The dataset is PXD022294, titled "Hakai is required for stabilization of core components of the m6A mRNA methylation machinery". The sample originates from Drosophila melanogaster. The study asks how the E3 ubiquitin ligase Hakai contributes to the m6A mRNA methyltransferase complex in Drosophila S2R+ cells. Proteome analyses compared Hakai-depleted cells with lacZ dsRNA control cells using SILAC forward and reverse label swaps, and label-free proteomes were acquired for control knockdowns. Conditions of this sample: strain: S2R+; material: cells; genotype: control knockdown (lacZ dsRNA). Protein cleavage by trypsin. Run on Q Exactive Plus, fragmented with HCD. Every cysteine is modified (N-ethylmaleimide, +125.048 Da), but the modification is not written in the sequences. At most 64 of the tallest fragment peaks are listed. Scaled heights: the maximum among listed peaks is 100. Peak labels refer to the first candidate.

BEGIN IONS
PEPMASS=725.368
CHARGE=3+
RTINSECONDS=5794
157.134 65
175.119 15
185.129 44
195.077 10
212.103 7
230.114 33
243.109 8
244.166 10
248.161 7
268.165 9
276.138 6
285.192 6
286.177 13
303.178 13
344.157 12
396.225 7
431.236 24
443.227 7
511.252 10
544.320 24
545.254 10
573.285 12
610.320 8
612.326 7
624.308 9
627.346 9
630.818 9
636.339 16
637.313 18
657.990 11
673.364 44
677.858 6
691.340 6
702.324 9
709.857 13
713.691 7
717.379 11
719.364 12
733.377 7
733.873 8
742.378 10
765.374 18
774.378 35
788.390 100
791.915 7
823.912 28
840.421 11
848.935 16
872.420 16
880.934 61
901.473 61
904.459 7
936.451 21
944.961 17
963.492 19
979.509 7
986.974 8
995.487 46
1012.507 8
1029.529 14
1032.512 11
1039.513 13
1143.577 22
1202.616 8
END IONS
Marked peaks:
175.119 → y1
303.178 → y2
431.236 → y3
544.320 → y4
673.364 → y5
788.390 → y6
901.473 → y7
1029.529 → y8
1143.577 → y9
636.339 → y10++
709.857 → y11++
774.378 → y12++
823.912 → y13++
880.934 → y14++
944.961 → y15++
995.487 → y16++
185.129 → b2
286.177 → b3
627.346 → b6
573.285 → b10++
637.313 → b11++
1012.507 → y8-NH3
677.858 → y11-CH4SO++
742.378 → y12-CH4SO++
765.374 → y12-H2O++
791.915 → y13-CH4SO++
848.935 → y14-CH4SO++
963.492 → y16-CH4SO++
986.974 → y16-NH3++
268.165 → b3-H2O
396.225 → b4-H2O
511.252 → b5-NH3
610.320 → b6-NH3
157.134 → a2
719.364 → parent-H2O+++
212.103 → internal TQ-H2O
230.114 → internal TQ
243.109 → internal QN
276.138 → internal M[Oxidation]K
344.157 → internal TQN
443.227 → internal TQNV
Peptide call: ALTQNVEM[Oxidation]KNQLDELQQR (almost certain, 99%)
Formula: C89H152N28O33S | Monoisotopic mass: 2173.0797 Da | Explained intensity: 80% | Species: Drosophila melanogaster | Observed mass: 2173.082 Da | Order taken from the database: A1-L2